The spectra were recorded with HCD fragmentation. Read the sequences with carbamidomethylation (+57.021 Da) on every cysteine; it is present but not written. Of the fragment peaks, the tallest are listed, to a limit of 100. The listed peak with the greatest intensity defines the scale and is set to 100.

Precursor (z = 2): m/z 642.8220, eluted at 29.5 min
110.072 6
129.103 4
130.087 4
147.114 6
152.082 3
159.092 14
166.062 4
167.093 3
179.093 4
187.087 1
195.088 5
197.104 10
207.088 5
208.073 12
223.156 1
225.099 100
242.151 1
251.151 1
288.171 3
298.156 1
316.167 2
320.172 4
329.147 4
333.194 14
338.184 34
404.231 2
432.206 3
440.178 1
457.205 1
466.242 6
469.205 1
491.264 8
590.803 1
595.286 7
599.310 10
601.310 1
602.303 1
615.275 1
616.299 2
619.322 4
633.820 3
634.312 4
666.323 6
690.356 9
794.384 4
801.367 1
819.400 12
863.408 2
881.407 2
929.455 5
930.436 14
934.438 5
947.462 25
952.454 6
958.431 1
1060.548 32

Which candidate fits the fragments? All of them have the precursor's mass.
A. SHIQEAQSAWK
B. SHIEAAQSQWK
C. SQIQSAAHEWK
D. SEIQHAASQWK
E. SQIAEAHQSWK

A; SHIQEAQSAWK. Per candidate, the matched b and y ions number 18 for A, 8 for B, 4 for C, 8 for D and 4 for E.

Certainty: 0.99
Ion assignments: b2 at 225.099 | b3 at 338.184 | y9 at 1060.548 | y8 at 947.462 | y8-NH3 at 930.436 | y2 at 333.194 | immonium W at 159.092 | y7 at 819.400 | a2 at 197.104 | y10 2+ at 599.310 | y6 at 690.356 | y4 at 491.264 | b5 at 595.286 | immonium H at 110.072 | y1 at 147.114 | b9 at 952.454 | b6 at 666.323 | b4 at 466.242 | b9-H2O at 934.438 | b2-H2O at 207.088 | y8-H2O at 929.455 | b3-H2O at 320.172 | int QEA at 329.147 | y1-H2O at 129.103 | prec-NH3 2+ at 634.312 | y5 at 619.322 | y1-NH3 at 130.087 | b7 at 794.384 | b8-H2O 2+ at 432.206 | prec-H2O 2+ at 633.820 | y3 at 404.231 | y2-NH3 at 316.167 | b8 at 881.407 | b8-H2O at 863.408 | int HI-CO at 223.156 | int QEAQ at 457.205 | int IQ at 242.151 | y5-H2O at 601.310 | int HI at 251.151